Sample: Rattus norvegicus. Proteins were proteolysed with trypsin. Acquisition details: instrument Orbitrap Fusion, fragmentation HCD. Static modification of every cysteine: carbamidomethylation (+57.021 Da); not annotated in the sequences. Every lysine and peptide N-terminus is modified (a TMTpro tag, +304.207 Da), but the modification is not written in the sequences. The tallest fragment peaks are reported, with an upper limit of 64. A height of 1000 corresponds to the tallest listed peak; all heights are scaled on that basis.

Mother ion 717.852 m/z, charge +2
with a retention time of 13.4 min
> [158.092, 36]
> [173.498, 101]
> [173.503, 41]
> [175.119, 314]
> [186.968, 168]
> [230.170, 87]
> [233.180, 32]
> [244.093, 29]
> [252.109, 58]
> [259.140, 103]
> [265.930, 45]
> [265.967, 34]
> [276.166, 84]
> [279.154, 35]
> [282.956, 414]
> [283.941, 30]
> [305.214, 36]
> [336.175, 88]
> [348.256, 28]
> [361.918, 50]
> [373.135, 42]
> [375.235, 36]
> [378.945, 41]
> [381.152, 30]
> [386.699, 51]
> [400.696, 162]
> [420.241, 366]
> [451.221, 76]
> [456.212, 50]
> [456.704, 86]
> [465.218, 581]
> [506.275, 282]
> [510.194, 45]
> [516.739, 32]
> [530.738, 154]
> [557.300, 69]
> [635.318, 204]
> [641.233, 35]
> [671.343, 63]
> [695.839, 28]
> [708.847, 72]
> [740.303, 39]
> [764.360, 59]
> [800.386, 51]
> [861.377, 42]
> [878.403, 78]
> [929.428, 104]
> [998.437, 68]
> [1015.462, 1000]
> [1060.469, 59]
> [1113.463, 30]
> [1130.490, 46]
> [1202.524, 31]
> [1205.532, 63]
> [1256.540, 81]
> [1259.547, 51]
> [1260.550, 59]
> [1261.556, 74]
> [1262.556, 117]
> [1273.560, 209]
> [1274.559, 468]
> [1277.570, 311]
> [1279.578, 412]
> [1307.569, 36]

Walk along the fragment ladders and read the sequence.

A precursor at m/z 717.852 with charge 2+ means a neutral mass of 1433.689 Da.

Here is the y series, read from the C-terminus and starting from water plus a proton (19.018):
y1 175.119: +156.101 = R
y2 276.166: +101.047 = T
y3 375.235: +99.069 = V
y4 506.275: +131.040 = M
y5 635.318: +129.043 = E
y6 764.360: +129.042 = E
y7 878.403: +114.043 = N
y8 1015.462: +137.059 = H
Spacing between the final y ion and MH+: 419.23 = D with the terminal +304.21

b ions in order from the N-terminus, measured from a proton (1.007):
b1 420.241: +419.234 = D with the terminal +304.21
b2 557.300: +137.059 = H
b3 671.343: +114.043 = N
b4 800.386: +129.043 = E
b5 929.428: +129.042 = E
b6 1060.469: +131.041 = M
Beyond the last b ion, up to the whole peptide (MH+, less water): 356.22 = an open gap

Record: peptide DHNEEMVTR, matched; mass 1433.689 Da, calculated.

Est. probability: 99%
Annotation: 1015.462 (y8), 465.218 (b5++), 420.241 (b1), 175.119 (y1), 506.275 (y4), 635.318 (y5), 400.696 (b4++), 530.738 (b6++), 929.428 (b5), 259.140 (y2-NH3), 456.704 (b5-NH3++), 276.166 (y2), 878.403 (y7), 708.847 (precursor-H2O++), 557.300 (b2), 998.437 (y8-NH3), 671.343 (b3), 764.360 (y6), 1060.469 (b6), 252.109 (HN internal), 800.386 (b4), 456.212 (b5-H2O++), 510.194 (HNEE internal), 373.135 (NEE internal), 861.377 (y7-NH3), 305.214 (cleaved tag), 375.235 (y3), 158.092 (y1-NH3), 381.152 (HNE internal), 244.093 (NE internal)